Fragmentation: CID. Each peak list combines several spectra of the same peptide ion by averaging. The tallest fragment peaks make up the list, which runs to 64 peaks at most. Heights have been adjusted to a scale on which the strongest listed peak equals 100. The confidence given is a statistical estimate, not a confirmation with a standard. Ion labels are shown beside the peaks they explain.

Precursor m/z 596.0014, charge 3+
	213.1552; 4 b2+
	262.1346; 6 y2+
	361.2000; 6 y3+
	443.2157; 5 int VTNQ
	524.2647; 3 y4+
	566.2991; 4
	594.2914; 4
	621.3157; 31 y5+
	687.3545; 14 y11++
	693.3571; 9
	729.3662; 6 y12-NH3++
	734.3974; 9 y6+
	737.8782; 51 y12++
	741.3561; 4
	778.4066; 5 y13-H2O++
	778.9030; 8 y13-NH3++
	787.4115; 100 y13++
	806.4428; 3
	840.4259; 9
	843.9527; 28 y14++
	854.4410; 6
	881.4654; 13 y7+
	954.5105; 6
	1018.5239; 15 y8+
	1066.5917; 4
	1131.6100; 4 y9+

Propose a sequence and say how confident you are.
VLVTNQLHFLPYVDK, probability 0.99

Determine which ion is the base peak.
The ion y13++ accounts for m/z 787.4115: the last 13 residues (VTNQLHFLPYVDK), charge 2+.

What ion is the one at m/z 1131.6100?
The ion at m/z 1131.6100 is y9+, corresponding to the last 9 residues (LHFLPYVDK), charge 1+.